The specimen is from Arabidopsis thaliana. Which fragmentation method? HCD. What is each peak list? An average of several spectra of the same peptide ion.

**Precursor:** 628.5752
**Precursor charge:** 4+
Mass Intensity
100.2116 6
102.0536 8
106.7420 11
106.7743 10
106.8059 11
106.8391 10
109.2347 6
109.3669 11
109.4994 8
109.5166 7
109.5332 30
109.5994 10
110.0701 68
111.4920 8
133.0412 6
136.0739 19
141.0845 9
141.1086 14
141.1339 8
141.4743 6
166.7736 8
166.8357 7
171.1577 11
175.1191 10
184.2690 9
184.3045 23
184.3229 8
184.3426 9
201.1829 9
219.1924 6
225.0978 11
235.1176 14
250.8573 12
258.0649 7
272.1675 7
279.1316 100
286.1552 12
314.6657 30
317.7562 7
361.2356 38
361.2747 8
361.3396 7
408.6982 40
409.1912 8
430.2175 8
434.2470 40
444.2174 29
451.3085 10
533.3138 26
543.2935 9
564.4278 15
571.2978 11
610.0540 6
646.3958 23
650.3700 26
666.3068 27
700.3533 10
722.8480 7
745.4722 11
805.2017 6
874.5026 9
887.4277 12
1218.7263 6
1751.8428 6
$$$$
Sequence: (itraq8)-EHGMGAIC(cam)NGIALHSPGLIPY [0.90]
Modifications: an iTRAQ 8-plex tag on the N-terminus and carbamidomethylation on C8
Molecular formula: C104[13C]7H175N30[15N]O31S2
Calculated mass: 2510.2717 Da
Explained intensity: 44%
Bond coverage: 8 of 20
Protein match: Transketolase-1, chloroplastic (TKL-1, Q8RWV0)
Residues: 488-508
Protein's organism: Arabidopsis thaliana
Stretches of unproven order: M4-G5, I7-G10, A12-I19, P20-Y21
Peak assignments:
y2: 279.1316
Imm-H: 110.0701
b1: 434.2470
b5²⁺: 408.6982
b3²⁺: 314.6657
b6²⁺: 444.2174
b10²⁺: 666.3068
Imm-Y: 136.0739
b6: 887.4277
b2²⁺: 286.1552
b2: 571.2978
internal HS: 225.0978
Imm-E: 102.0536
b11²⁺: 722.8480
Imm-C(cam): 133.0412